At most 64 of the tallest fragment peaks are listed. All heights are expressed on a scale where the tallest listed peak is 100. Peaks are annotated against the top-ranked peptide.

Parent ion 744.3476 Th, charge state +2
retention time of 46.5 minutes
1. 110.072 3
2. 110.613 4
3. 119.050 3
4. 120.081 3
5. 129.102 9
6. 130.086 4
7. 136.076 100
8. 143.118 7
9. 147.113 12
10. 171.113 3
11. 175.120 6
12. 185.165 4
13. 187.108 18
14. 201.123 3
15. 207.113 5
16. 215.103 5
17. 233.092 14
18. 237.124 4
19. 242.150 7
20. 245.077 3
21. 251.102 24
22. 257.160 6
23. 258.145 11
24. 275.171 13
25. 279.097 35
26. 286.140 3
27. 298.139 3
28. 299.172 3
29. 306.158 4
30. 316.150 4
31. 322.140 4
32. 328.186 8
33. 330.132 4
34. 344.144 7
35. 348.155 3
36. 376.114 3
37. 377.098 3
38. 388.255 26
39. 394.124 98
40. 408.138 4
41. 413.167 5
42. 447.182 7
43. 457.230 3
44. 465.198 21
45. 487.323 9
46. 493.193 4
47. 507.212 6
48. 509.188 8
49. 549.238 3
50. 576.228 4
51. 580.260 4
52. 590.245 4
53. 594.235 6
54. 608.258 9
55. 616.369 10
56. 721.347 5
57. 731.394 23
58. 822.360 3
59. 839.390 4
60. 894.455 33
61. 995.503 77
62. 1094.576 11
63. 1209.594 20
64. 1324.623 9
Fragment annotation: y1+ (147.113); y2+ (275.171); y3+ (388.255); y4+ (487.323); y5+ (616.369); y6+ (731.394); y7+ (894.455); y8+ (995.503); y9+ (1094.576); y10+ (1209.594); y11+ (1324.623); b2+ (279.097); b3+ (394.124); b4+ (493.193); b5+ (594.235); y1-H2O+ (129.102); y1-NH3+ (130.086); y2-H2O+ (257.160); y2-NH3+ (258.145); b3-H2O+ (376.114); b5-H2O+ (576.228); a2+ (251.102); a4+ (465.198); internal DV-CO (187.108); internal VT (201.123); internal DV (215.103); internal LQ (242.150); internal DE (245.077); internal DVT-H2O (298.139); internal DVT (316.150); internal DDV (330.132); internal DEV (344.144); internal YDE (408.138); internal DEVL (457.230); internal TYDE (509.188); Imm-Y (136.076)
Possible sequences:
1) YDDVTYDEVLQK - 99%
Monoisotopic mass: 1486.6828 Da; Intensity explained: 83%; Bond coverage: 11 of 11; Precursor neutral mass: 1486.681 Da

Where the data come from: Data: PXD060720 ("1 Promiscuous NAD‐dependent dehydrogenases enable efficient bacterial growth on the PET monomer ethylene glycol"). Species: Paracoccus denitrificans SD1. Sample details: material: cells. The sample was digested using trypsin. Mass spectrometer Orbitrap Exploris 480, fragmentation HCD.